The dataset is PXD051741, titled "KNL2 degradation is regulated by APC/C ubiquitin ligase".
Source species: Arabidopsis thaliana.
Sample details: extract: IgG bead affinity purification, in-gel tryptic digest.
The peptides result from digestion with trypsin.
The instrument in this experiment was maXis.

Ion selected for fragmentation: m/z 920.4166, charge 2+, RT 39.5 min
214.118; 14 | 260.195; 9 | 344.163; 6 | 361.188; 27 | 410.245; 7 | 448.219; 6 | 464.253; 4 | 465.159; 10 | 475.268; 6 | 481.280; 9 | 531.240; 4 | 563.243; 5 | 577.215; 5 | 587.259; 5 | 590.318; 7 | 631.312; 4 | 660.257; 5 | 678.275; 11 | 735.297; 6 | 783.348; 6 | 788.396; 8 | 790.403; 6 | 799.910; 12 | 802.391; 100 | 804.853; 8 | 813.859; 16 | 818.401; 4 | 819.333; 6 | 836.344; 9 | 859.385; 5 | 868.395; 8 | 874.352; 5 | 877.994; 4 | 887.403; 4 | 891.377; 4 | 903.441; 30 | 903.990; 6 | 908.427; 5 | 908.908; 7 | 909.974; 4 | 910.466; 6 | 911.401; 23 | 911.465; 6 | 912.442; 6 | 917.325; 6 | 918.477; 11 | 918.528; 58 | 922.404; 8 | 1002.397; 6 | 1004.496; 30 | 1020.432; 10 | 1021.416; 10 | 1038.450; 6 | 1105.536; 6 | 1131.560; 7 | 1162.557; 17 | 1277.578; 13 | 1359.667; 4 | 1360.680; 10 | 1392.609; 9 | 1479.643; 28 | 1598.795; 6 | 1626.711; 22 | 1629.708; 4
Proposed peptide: NVFSDDGTTTPDNTDLK
Assignment confidence: 99%
Alternative assignments: none close
Elemental formula: C76H118N20O33
Theoretical neutral mass: 1838.8170 Da
Matched intensity: 62%
Backbone bonds with an ion: 11 of 16
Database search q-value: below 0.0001
Precursor neutral mass: 1838.819 Da
Residues the ladder does not order: N1-V2, P11-D12, N13-D15, L16-K17
Peak identities: b2 (214.118), y2 (260.195), b3-NH3 (344.163), b3 (361.188), b4 (448.219), internal-FSDD (465.159), b5 (563.243), y5 (590.318), b6-H2O (660.257), b6 (678.275), b7 (735.297), y7 (802.391), y15-H2O(2+) (804.853), y15(2+) (813.859), b8 (836.344), y8 (903.441), prec-H2O(2+) (911.401), y9 (1004.496), b10-H2O (1020.432), b10-NH3 (1021.416), b10 (1038.450), y10 (1105.536), y11 (1162.557), y12 (1277.578), y13 (1392.609), y14 (1479.643), y15 (1626.711)